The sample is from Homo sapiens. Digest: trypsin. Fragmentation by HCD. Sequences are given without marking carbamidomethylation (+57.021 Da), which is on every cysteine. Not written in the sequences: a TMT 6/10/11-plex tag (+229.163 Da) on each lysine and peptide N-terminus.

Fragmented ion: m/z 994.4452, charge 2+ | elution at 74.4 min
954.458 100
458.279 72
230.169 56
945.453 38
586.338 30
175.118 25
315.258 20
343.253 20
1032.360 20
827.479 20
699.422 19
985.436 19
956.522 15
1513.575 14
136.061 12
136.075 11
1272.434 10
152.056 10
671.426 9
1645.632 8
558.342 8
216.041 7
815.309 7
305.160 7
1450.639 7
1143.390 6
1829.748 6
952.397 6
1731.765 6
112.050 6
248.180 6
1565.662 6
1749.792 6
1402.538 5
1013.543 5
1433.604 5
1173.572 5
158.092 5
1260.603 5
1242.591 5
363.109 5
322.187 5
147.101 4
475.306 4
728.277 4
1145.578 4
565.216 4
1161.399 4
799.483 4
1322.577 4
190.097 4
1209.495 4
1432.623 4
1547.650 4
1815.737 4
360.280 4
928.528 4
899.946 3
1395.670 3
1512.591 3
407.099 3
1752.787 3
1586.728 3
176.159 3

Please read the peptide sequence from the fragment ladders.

Precursor m/z 994.4452, charge 2+, neutral mass 1986.876 Da.

From the C-terminus, the y series, with water plus one proton (19.018) as its origin:
y1 175.118: +156.100 = R
y2 322.187: +147.069 = F
y3 565.216: +243.029 = Y(+79.97)
y4 728.277: +163.061 = Y
y5 815.309: +87.032 = S
y7 1032.360: +217.051 = a gap consistent with C(+57.02) + G
y8 1161.399: +129.039 = E
y10 1402.538: +241.139 = a gap consistent with L/I + Q
y12 1645.632: +243.094 = a gap consistent with D + Q, or E + N, or G + W
Last y ion to whole peptide (MH+): 342.25 = L/I with the terminal +229.16

Series: b; read from: N-terminus; start: a proton (1.007):
b1 343.253: +342.246 = L/I with the terminal +229.16
b2 458.279: +115.026 = D
b3 586.338: +128.059 = Q
b4 699.422: +113.084 = L/I
b5 827.479: +128.057 = Q
b6 956.522: +129.043 = E
b7 1013.543: +57.021 = G
b8 1173.572: +160.029 = C(+57.02)
b9 1260.603: +87.031 = S

The matching peptide is IDQLQEGCSYY(+79.97)FR; 1986.875 Da is its calculated mass. The mass differences alone cannot distinguish L from I.

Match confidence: 0.95
Fragment assignments:
136.075	Imm-Y
158.092	y1-NH3
175.118	y1
216.041	Imm-Y(ph)
230.169	intact tag
305.160	y2-NH3
315.258	a1
322.187	y2
343.253	b1
407.099	internal-YY(+79.97)
458.279	b2
558.342	a3
565.216	y3
586.338	b3
671.426	a4
699.422	b4
728.277	y4
799.483	a5
815.309	y5
827.479	b5
928.528	a6
945.453	precursor-H3PO4²⁺
956.522	b6
985.436	precursor-H2O²⁺
1013.543	b7
1032.360	y7
1143.390	y8-H2O
1145.578	a8
1161.399	y8
1173.572	b8
1242.591	b9-H2O
1260.603	b9
1272.434	y9-NH3
1402.538	y10
1512.591	y11-H2O
1513.575	y11-NH3
1645.632	y12